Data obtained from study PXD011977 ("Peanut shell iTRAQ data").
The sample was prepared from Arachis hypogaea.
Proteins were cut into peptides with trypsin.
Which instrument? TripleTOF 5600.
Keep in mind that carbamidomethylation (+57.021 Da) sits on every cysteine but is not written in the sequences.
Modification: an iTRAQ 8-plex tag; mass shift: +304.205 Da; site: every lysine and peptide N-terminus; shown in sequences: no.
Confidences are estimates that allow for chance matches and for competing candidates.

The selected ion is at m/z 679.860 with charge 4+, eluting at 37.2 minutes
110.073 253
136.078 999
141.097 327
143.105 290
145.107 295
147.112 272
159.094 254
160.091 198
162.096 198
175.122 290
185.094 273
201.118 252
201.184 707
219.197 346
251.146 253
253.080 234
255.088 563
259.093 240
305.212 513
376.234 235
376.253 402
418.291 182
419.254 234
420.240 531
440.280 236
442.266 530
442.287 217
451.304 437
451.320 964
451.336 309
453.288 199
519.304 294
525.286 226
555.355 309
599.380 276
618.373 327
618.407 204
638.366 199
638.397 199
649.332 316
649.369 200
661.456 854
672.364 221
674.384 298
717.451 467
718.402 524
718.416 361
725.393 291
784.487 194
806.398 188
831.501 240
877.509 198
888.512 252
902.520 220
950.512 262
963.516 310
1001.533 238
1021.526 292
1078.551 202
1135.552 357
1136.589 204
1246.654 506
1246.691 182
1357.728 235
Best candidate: HLYIATNEPDTSFFDPLK, 90%
Matched intensity: 26%; Bonds covered: 8 of 17; Observed mass: 2715.411 Da
Interpreted peaks: 451.320 y1, 661.456 y3, 442.266 b1, 555.355 b2, 718.416 b3, 831.501 b4, 1246.691 b8, 672.364 b9^2, 110.073 immonium H, 136.078 immonium Y, 305.212 cleaved tag